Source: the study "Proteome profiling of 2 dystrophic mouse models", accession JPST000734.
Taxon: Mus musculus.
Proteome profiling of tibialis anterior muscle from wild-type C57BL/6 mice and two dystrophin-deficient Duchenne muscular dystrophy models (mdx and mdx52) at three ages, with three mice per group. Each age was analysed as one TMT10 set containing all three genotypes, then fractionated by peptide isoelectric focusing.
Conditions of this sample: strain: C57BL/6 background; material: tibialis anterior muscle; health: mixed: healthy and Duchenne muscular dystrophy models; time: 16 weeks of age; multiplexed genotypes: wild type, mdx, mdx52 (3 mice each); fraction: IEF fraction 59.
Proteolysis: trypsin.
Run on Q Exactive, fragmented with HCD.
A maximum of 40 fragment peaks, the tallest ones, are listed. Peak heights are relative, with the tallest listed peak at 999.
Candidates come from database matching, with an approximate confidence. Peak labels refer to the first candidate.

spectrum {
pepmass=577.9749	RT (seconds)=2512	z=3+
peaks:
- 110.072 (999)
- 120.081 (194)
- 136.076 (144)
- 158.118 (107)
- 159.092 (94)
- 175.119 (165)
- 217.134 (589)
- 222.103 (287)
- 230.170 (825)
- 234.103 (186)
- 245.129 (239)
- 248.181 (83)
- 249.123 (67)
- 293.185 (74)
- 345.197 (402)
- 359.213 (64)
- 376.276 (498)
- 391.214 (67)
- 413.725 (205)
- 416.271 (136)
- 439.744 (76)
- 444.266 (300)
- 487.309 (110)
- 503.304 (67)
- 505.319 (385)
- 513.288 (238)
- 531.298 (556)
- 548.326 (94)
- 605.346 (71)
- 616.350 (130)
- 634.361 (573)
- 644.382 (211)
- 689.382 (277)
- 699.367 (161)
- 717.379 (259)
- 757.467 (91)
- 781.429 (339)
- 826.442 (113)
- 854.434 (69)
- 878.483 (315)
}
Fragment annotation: y(1) +K(tmt) 376.28 | y(2) +E 505.32 | y(3) +E 634.36 | y(4) +F 781.43 | y(4)(2+) 391.21 | y(5) +P 878.48 | y(5)(2+) 439.74 | b(1) +(tmt)-D 345.20 | b(2) +V 444.27 | b(3) +S 531.30 | b(4) +W 717.38 | b(5) +H 854.43 | y(2)-H2O 487.31 | y(3)-H2O 616.35 | b(3)-H2O 513.29 | b(4)-H2O 699.37 | a(2) 416.27 | a(3) 503.30 | a(4) 689.38 | a(5) 826.44 | int. PF-CO 217.13 | int. PF 245.13 | imm H 110.07 | imm F 120.08 | imm W 159.09 | cleaved tag 230.17
Proposed peptide: (tmt)-DVSWHPFEEK(tmt)
Estimated confidence: 99%
Elemental formula: C75[13C]8H120N16[15N]2O22
Theoretical neutral mass: 1730.9034 Da
Precursor error: -0.3 ppm
Protein's organism: Mus musculus